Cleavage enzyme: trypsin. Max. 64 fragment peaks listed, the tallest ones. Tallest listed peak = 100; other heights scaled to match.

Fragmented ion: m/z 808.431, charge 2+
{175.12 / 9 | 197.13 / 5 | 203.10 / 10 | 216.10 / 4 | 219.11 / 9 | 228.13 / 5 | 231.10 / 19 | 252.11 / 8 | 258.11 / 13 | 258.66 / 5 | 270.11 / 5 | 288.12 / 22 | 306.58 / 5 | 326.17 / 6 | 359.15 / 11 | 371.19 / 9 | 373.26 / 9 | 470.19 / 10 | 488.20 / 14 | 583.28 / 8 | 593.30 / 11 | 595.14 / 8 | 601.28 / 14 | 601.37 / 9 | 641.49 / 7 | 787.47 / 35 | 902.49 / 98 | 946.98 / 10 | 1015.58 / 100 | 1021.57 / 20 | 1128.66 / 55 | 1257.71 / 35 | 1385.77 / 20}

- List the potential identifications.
  TEGAELIDSVLDVVR (prob. 0.99)

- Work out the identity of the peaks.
  * 175.12 = y1
* 203.10 = a2
* 231.10 = b2
* 258.11 = int EGA
* 270.11 = b3-H2O
* 288.12 = b3
* 359.15 = b4
* 371.19 = int GAEL
* 373.26 = y3
* 470.19 = b5-H2O
* 488.20 = b5
* 583.28 = b6-H2O
* 601.28 = b6
* 601.37 = y5
* 787.47 = y7
* 902.49 = y8
* 1015.58 = y9
* 1128.66 = y10
* 1257.71 = y11
* 1385.77 = y13

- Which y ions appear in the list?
  y1, y3, y5, y7, y8, y9, y10, y11 and y13.